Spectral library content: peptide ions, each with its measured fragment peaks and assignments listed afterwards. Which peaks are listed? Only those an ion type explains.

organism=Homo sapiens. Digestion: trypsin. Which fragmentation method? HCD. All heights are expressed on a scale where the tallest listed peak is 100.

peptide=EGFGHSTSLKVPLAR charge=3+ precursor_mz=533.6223
(456.289,100) y4
(555.356,24) y5
(228.648,15) y4++
(175.117,12) y1
(120.080,9) imm(F)
(683.450,9) y6
(510.205,8) b5-H2O
(183.148,7) int. PL-CO
(359.237,7) y3
(439.263,6) y4-NH3
(563.283,6) b11-H2O++
(898.398,6) b9-H2O
(785.314,5) b8-H2O
(246.154,5) y2
(110.071,5) imm(H)
(597.236,5) b6-H2O
(211.142,4) int. PL
(916.411,4) b9
(698.281,4) b7-H2O
(527.953,3) precursor-H2O+++ isotope
(282.178,3) int. PLA
(169.059,3) b2-H2O
(536.828,3) y10++ isotope
(633.365,3) y12++
(195.086,3) int. GH
(536.326,3) y10++
(527.619,3) precursor-H2O+++
(438.277,2) y4-H2O
(229.127,2) y2-NH3
(173.127,2) int. SL-CO
(1071.647,2) y10
(735.411,2) y14++
(1026.492,2) b10-H2O
(984.610,2) y9
(528.215,2) b5
(158.091,2) y1-NH3
(187.070,2) b2
(605.356,2) y11++ isotope
(883.561,2) y8
(316.126,2) b3-H2O
(167.092,2) int. GH-CO
(242.184,2) int. LK
(225.096,2) int. HS
(604.854,1) y11++
(803.324,1) b8
(796.536,1) y7
(615.248,1) b6
(278.182,1) y5++
(201.122,1) int. SL
(538.335,1) y5-NH3
P(correct): 99%

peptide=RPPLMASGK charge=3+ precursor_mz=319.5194
(129.103,100) y1-H2O
(147.114,55) y1
(104.054,39) imm(M)
(254.163,38) b2
(130.087,35) y1-NH3
(464.301,22) b4
(291.168,20) y3
(362.206,18) y4
(436.306,16) a4
(204.136,15) y2
(493.247,11) y5
(186.125,10) y2-H2O
(237.136,9) b2-NH3
(112.088,8) imm(R-NH3)
(101.108,4) imm(K)
(344.195,3) y4-H2O
(176.112,3) b3++
(595.338,3) b5
(187.108,1) y2-NH3
P(correct): 99%

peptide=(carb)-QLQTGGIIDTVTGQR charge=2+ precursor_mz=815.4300
(172.072,100) b1
(889.471,55) y8
(1116.592,45) y11
(1217.643,44) y12
(285.156,43) b2
(776.395,43) y7
(661.366,39) y6
(175.118,24) y1
(144.076,22) a1
(212.103,19) int. QT-H2O
(360.197,17) y3
(461.248,12) y4
(186.087,10) int. GQ
(1059.592,10) y10
(343.198,9) int. LQT
(143.118,9) int. GI-CO
(664.347,9) y13-H2O++
(514.262,9) b4
(268.127,8) b2-NH3
(242.150,8) int. LQ
(560.317,8) y5
(1328.683,7) y13-NH3
(159.076,7) int. TG
(396.189,7) b3-NH3
(171.111,7) int. GI
(230.112,6) int. QT
(553.273,6) b5-H2O
(141.066,5) int. TG-H2O
P(correct): 99%

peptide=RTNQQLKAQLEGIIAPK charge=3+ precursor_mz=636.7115
(244.168,100) y2
(741.412,99) b6
(727.433,59) y7
(129.104,52) y1-H2O
(628.323,45) b5
(740.918,32) b13++
(315.206,28) y3
(631.039,28) precursor-NH3+++
(1039.621,26) y10
(147.114,25) y1
(470.774,24) b8++
(226.157,23) y2-H2O
(684.376,21) b12++
(840.524,20) y8
(869.503,19) b7
(797.467,19) b14++
(713.412,17) a6
(832.985,17) b15++
(461.769,17) b8-H2O++
(500.265,16) b4
(598.396,16) y6
(968.592,14) y9
(584.363,14) y11++
(187.073,13) int. EG
(940.543,12) b8
(534.805,8) b9++
(732.416,8) b13-NH3++
(200.105,7) int. AQ
(250.635,6) b4++
(130.088,6) y1-NH3
(300.159,6) int. LEG
(724.382,5) b6-NH3
(372.202,5) b3
(314.664,5) b5++
(951.566,5) y9-NH3
(731.918,4) b13-H2O++
(428.294,4) y4
(242.152,3) int. QL
(171.116,2) int. GI
P(correct): 99%